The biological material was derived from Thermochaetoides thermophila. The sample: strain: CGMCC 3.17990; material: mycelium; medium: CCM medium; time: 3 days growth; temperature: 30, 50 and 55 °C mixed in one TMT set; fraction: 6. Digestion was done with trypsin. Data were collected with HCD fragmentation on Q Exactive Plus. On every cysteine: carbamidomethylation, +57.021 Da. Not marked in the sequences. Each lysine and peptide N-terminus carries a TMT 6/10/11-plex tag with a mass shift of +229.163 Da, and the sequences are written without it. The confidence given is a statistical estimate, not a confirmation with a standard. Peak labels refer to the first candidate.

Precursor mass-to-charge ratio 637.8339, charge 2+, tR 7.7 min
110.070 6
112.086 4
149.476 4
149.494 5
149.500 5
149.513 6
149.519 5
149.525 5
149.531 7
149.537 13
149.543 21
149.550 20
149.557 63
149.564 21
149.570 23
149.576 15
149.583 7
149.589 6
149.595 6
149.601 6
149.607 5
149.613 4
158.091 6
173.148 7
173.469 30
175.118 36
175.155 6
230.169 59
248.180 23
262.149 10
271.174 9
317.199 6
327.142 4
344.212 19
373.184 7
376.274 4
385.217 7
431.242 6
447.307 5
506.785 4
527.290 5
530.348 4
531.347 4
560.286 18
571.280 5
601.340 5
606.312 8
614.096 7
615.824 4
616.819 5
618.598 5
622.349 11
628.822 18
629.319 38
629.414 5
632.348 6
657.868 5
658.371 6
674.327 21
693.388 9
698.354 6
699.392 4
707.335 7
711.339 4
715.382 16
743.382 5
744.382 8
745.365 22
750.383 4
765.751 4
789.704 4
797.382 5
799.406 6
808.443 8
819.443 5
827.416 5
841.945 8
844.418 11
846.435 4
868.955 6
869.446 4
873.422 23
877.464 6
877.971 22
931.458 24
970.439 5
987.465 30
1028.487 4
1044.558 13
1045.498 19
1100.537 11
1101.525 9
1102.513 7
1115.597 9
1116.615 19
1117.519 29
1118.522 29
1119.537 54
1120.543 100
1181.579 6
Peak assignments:
m/z 175.118: y1 +R
m/z 601.340: y5
m/z 715.382: y6 +N
m/z 844.418: y7 +E
m/z 931.458: y8 +S
m/z 344.212: b1 +N
m/z 431.242: b2 +S
m/z 560.286: b3 +E
m/z 674.327: b4 +N
m/z 745.365: b5 +A
m/z 873.422: b6 +Q
m/z 987.465: b7 +N
m/z 158.091: y1-NH3
m/z 271.174: y2-NH3
m/z 385.217: y3-NH3
m/z 698.354: y6-NH3
m/z 970.439: b7-NH3
m/z 629.319: prec-NH3++
m/z 112.086: imm. R-NH3
m/z 230.169: cleaved tag
Leading candidate: NSENAQNLR [near certain]
Elemental formula: C48[13C]4H88N17[15N]O19
Calculated monoisotopic mass: 1273.6578 Da
Mass error: -3.5 ppm
Explained intensity: 29%
Organism: Chaetomium thermophilum
Neutral mass: 1273.653 Da
Order taken from the database: none